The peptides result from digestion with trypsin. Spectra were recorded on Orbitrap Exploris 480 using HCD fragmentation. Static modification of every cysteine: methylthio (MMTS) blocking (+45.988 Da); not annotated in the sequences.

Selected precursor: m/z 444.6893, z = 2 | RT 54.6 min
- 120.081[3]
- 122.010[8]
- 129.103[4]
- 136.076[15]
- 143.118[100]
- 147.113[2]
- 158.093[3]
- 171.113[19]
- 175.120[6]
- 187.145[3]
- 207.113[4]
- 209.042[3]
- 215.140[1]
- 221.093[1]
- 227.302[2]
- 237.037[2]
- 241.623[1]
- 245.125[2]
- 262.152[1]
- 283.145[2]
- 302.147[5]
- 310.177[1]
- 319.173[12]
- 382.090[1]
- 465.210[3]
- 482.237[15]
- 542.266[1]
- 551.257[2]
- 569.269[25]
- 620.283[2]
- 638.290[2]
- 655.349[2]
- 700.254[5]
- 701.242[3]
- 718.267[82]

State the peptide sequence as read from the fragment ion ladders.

The precursor ion at m/z 444.6893 carries charge 2+, so its neutral mass is 887.364 Da.

From a start of water plus a proton (19.018), the y ions read from the C-terminal end:
y1 175.120: +156.102 = R
y2 262.152: +87.032 = S
y3 319.173: +57.021 = G
y4 482.237: +163.064 = Y
y5 569.269: +87.032 = S
y6 718.267: +148.998 = C(+45.99)
Whole peptide (MH+) minus the last y ion: 170.10 = a gap (could be A + V, or G + L/I, in either order)

The steps fix [170.10]CSYGSR, where a mass stands for residues that they leave open.

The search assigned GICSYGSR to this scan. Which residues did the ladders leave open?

Gap 170.10 -> GI (170.106)
Calculated mass 887.363 Da; observed 887.364 Da.

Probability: 0.99
Fragment assignments:
m/z 175.12: y1
m/z 262.15: y2
m/z 319.17: y3
m/z 482.24: y4
m/z 241.62: y4^2
m/z 569.27: y5
m/z 718.27: y6
m/z 171.11: b2
m/z 158.09: y1-NH3
m/z 245.13: y2-NH3
m/z 302.15: y3-NH3
m/z 465.21: y4-NH3
m/z 551.26: y5-H2O
m/z 700.25: y6-H2O
m/z 701.24: y6-NH3
m/z 143.12: a2
m/z 209.04: int. CS-CO
m/z 221.09: int. YG
m/z 237.04: int. CS
m/z 136.08: imm(Y)